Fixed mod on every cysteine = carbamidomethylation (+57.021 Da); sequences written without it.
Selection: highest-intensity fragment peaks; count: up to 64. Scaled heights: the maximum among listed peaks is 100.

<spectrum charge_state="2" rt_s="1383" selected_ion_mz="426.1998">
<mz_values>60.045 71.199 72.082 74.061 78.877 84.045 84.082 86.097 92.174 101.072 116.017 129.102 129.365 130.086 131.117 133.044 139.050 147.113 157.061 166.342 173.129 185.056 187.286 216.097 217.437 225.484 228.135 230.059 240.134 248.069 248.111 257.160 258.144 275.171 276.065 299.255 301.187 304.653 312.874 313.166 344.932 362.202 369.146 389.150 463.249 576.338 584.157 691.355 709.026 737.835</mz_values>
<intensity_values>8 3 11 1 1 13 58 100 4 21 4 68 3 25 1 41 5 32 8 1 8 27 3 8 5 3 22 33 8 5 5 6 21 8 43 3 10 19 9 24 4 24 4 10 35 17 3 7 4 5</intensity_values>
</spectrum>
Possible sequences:
  CDLTSQK [very strong]
Formula: C33H58N10O14S; Theoretical neutral mass: 850.3855 Da; Precursor mass error: -0.5 ppm; Share of listed intensity explained: 69%; Bonds covered: 6 of 6; Observed mass: 850.385 Da
Peak annotations:
- 147.11: y1
- 275.17: y2
- 362.20: y3
- 463.25: y4
- 576.34: y5
- 691.36: y6
- 276.07: b2
- 389.15: b3
- 129.10: y1-H2O
- 130.09: y1-NH3
- 257.16: y2-H2O
- 258.14: y2-NH3
- 133.04: a1
- 248.07: a2
- 216.10: int. SQ
- 60.05: imm. S
- 74.06: imm. T
- 84.05: imm. Q-NH3
- 84.08: imm. K-NH3
- 86.10: imm. L/I
- 101.07: imm. Q

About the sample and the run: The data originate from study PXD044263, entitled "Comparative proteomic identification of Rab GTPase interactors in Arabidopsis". The analysed material came from Arabidopsis thaliana. Recorded for this sample: strain: Col-0; material: roots; treatment: naphthyl acetic acid; dose: 5 µM; time: 3 days after treatment (17 days growth); medium: 0.3x Murashige and Skoog, 1% sucrose, liquid; extract: anti-GFP co-immunoprecipitation of crosslinked microsomes. Proteolysis was carried out with trypsin. The mass spectrometer was Q Exactive.